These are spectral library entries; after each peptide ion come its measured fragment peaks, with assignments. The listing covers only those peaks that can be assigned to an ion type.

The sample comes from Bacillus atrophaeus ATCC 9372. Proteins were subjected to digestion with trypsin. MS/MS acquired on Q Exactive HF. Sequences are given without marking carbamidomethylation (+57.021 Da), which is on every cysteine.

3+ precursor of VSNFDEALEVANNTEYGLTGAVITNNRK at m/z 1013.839
234.123;18 "internal-NF-CO"
262.118;23 "internal-NF"
283.141;22 "b3-H2O"
301.150;32 "b3"
316.113;16 "internal-DEA"
420.225;21 "a4"
448.221;15 "b4"
464.177;14 "internal-SNFD"
531.304;16 "y4"
563.247;14 "b5"
632.348;54 "y5"
745.435;53 "y6"
763.326;17 "b7"
844.497;35 "y7"
915.541;16 "y8"
932.982;39 "y17²⁺"
968.499;92 "y18²⁺"
972.558;55 "y9"
1005.452;21 "b9"
1018.029;81 "y19²⁺"
1073.602;69 "y10"
1074.034;38 "y20-NH3²⁺"
1082.553;100 "y20²⁺"
1130.569;16 "y21-NH3²⁺"
1139.102;79 "y21²⁺"
1166.096;15 "y22-NH3²⁺"
1174.622;55 "y22²⁺"
1230.630;16 "y23-NH3²⁺"
1239.137;35 "y23²⁺"
1243.711;64 "y12"
1288.154;15 "y24-NH3²⁺"
1296.643;59 "y24²⁺"
1370.186;24 "y25²⁺"
1406.773;48 "y13"
1535.829;23 "y14"
1636.855;18 "y15"
ID confidence: high, 99%